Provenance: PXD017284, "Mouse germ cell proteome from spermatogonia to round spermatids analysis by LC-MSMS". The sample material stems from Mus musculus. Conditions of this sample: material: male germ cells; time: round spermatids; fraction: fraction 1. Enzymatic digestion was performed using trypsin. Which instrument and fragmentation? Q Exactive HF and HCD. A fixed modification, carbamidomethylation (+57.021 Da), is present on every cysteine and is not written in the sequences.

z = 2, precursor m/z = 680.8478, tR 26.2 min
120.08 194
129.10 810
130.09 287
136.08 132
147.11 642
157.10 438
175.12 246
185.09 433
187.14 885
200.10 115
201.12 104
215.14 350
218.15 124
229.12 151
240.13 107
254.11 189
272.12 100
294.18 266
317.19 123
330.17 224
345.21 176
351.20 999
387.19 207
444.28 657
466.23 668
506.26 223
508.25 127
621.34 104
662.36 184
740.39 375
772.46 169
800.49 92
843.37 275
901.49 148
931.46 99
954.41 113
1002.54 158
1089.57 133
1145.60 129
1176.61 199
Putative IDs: {"SPSSTESLQPTVK": "high"}
Formula: C57H97N15O23
Calculated mass: 1359.6882 Da
Explained intensity: 41%
Bonds covered: 7 of 12
Protein match: Zinc finger protein 318 (Znf318, Q99PP2)
Position in protein: 1059-1071
Residues whose order the peaks leave open: S1-P2, S7-Q9, P10-V12
Peak annotations: 129.10 (y1-H2O), 130.09 (y1-NH3), 147.11 (y1), 157.10 (a2), 185.09 (b2), 254.11 (b3-H2O), 272.12 (b3), 330.17 (internal ESL), 444.28 (y4), 772.46 (y7), 901.49 (y8), 1002.54 (y9), 1089.57 (y10), 1176.61 (y11)